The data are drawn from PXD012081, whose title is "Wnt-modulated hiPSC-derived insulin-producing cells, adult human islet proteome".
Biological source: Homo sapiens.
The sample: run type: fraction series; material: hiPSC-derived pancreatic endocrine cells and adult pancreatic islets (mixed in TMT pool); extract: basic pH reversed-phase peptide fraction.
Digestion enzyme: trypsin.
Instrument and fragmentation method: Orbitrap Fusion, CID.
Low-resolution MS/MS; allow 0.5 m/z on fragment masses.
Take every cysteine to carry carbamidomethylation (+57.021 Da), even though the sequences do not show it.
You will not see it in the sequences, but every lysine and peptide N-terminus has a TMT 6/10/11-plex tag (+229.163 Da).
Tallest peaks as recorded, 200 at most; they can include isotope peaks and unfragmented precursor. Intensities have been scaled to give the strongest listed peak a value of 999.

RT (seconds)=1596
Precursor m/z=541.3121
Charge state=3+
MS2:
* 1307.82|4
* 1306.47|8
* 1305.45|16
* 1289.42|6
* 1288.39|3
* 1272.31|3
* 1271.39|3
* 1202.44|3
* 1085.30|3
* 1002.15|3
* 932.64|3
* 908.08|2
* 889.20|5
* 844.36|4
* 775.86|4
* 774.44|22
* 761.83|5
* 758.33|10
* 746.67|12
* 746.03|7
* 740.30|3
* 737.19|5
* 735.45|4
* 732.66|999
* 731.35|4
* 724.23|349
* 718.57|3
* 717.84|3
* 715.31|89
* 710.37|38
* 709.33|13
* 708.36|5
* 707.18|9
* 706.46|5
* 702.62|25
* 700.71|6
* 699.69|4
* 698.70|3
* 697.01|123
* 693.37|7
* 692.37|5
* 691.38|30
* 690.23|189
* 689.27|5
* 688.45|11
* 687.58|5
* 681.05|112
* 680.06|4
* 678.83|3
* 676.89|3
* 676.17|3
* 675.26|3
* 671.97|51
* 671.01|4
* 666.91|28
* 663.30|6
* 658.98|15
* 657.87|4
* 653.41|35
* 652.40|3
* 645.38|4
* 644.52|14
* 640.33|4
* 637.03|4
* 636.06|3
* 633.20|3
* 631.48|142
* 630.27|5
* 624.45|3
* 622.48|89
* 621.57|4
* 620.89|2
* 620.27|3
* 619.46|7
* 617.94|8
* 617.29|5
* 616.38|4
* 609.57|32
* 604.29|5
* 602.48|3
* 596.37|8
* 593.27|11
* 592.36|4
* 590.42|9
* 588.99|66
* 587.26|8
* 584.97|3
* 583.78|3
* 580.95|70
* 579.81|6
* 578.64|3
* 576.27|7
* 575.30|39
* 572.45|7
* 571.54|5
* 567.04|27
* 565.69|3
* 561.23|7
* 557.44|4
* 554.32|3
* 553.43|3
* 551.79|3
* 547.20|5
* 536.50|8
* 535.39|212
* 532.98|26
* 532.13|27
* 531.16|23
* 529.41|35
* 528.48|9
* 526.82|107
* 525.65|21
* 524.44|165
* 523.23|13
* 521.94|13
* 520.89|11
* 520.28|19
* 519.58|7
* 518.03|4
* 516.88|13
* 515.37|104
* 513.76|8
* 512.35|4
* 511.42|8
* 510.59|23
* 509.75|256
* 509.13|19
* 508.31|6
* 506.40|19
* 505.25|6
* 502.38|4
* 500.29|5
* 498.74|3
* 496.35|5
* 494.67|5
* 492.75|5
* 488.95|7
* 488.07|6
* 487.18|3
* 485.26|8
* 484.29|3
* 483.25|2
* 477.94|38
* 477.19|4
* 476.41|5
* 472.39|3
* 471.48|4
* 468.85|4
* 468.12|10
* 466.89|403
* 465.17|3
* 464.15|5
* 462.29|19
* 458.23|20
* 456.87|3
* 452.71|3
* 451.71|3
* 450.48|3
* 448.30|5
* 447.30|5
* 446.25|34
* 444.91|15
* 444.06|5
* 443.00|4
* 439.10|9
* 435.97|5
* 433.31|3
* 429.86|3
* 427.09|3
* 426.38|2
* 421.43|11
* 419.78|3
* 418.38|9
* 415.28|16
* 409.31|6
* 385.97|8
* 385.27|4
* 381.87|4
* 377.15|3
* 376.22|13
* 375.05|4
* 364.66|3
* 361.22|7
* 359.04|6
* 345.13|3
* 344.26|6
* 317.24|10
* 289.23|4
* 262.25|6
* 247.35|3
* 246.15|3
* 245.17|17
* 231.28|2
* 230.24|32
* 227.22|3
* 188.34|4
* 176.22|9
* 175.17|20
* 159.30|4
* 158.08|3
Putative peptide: SEEDKLTVSR
Confidence: very strong
Molecular formula: C63[13C]8H122N16[15N]2O24; Calculated monoisotopic mass: 1620.9088 Da; Precursor error: +3.5 ppm; Matched intensity: 43%; Backbone bonds with an ion: 7 of 9; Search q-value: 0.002; Organism: Homo sapiens; Neutral mass: 1620.914 Da; Residues the ladder does not order: E3-D4, K5-L6
Peak assignments: [(175.17, "y1+"), (446.25, "b2+"), (447.30, "b2+ isotope"), (466.89, "y6++"), (515.37, "b5-H2O++ or y7-H2O++"), (524.44, "b5++ or y7++"), (535.39, "precursor-H2O+++"), (580.95, "b6++"), (588.99, "y8++"), (622.48, "b7-H2O++"), (631.48, "b7++"), (653.41, "y9++"), (671.97, "b8-H2O++"), (681.05, "b8++"), (690.23, "b4+"), (691.38, "b4+ isotope"), (715.31, "b9-H2O++"), (724.23, "b9++")]